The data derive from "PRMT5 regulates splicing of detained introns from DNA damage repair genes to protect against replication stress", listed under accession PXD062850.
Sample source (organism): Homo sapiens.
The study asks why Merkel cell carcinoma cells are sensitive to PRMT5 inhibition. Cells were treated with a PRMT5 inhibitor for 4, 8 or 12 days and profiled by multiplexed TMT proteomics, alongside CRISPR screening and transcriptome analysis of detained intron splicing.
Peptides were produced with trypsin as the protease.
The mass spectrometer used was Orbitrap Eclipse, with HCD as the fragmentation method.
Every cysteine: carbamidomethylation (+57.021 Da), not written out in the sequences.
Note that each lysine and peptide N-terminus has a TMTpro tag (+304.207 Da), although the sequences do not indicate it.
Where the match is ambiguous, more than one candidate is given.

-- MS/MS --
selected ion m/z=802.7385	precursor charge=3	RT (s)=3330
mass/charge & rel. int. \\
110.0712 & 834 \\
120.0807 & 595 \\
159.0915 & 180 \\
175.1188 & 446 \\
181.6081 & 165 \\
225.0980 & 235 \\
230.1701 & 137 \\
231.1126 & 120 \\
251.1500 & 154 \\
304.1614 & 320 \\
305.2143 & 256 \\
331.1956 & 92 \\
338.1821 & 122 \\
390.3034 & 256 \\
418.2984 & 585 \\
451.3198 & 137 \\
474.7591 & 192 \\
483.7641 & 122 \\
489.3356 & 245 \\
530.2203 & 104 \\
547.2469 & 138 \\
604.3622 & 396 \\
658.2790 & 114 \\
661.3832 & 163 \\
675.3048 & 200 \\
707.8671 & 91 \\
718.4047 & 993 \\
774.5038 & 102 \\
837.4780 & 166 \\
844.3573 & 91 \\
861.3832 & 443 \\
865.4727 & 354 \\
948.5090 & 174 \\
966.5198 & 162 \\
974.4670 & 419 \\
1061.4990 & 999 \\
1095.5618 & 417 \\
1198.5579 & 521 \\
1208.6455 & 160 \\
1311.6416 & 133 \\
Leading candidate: IADGGFTELHSLWQNEER (very high, 99%)
Calculated mass: 2405.1936 Da
Error: +0.0 ppm
Matched intensity: 91%
Bond coverage: 16 of 17
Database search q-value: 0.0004
Protein: Chromodomain-helicase-DNA-binding protein 4 (CHD4, Q14839)
Order taken from the database: N15-E16
What each peak is: y8 = 1061.4990, b5 = 718.4047, immonium H = 110.0712, immonium F = 120.0807, b1 = 418.2984, y9 = 1198.5579, y1 = 175.1188, y6 = 861.3832, y7 = 974.4670, b8 = 1095.5618, b3 = 604.3622, b6 = 865.4727, y2 = 304.1614, tag ion = 305.2143, a1 = 390.3034, b2 = 489.3356, internal HS = 225.0980, y5 = 675.3048, immonium W = 159.0915, b7-H2O = 948.5090, a6 = 837.4780, b4 = 661.3832, b7 = 966.5198, b9 = 1208.6455, internal LH = 251.1500, y4 = 547.2469, y10 = 1311.6416, internal LHS = 338.1821, y5-NH3 = 658.2790, y4-NH3 = 530.2203, y6-NH3 = 844.3573, b11-H2O^2+ = 707.8671